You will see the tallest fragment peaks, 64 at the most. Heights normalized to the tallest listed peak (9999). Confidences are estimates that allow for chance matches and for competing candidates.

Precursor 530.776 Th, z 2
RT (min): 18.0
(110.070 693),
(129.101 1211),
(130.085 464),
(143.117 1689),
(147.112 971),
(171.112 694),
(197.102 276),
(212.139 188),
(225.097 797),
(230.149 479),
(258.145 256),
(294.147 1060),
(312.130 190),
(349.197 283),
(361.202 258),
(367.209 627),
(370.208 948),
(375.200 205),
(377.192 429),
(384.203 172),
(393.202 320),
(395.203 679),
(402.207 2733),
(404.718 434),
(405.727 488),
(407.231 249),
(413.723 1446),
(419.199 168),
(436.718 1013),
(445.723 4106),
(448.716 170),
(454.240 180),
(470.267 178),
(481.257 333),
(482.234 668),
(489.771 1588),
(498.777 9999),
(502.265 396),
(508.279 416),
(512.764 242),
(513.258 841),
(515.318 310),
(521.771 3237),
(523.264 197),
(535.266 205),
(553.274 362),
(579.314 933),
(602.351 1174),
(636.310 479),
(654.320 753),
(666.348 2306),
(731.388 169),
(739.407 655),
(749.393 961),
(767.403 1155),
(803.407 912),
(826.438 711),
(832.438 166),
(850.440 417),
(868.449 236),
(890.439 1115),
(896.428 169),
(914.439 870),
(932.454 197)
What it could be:
  GLSHSATLM(ox)K [firm]
Formula: C44H77N13O15S | Monoisotopic mass: 1059.5383 Da | Matched intensity: 90% | Cleavages seen: 9 of 9 | Order not shown by the fragments: none
Fragment matches: precursor-CH4SO++ 498.777; y8++ 445.723; precursor-H2O++ 521.771; y7++ 402.207; y6 666.348; a2 143.117; y8-CH4SO++ 413.723; y1-H2O 129.101; y6-CH4SO 602.351; b8 767.403; y8 890.439; y2 294.147; y8-H2O++ 436.718; y1 147.112; b8-H2O 749.393; y7-CH4SO++ 370.208; y5 579.314; y7 803.407; b9 914.439; internal SH 225.097; b7 654.320; y8-CH4SO 826.438; b2 171.112; immonium H 110.070; b4 395.203; b5 482.234; a8 739.407; a4 367.209; a3 230.149; b7-H2O 636.310; y1-NH3 130.085; b4-H2O 377.192; b9-CH4SO 850.440; y4 508.279; y9++ 502.265; b6 553.274; y7-H2O++ 393.202; y5-CH4SO 515.318; internal SH-CO 197.102; b3 258.145; y3 407.231; b6-H2O 535.266; b8-H2O++ 375.200; internal SHS 312.130; a5 454.240; y9-CH4SO++ 470.267; b8++ 384.203; b9-H2O++ 448.716; b9-H2O 896.428

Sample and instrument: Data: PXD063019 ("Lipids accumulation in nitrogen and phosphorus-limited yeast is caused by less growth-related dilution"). The study's record names Yarrowia lipolytica and Rhodotorula toruloides. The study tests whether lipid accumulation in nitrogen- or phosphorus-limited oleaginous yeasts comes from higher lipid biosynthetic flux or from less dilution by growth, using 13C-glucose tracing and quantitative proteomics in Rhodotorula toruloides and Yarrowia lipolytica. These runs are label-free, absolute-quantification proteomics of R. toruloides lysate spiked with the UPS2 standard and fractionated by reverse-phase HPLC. Recorded for this sample: strain: IFO0880; material: cells; method: label-free data-dependent acquisition, Orbitrap Fusion Lumos. The proteins were cleaved with trypsin. Note that fragmentation was by HCD.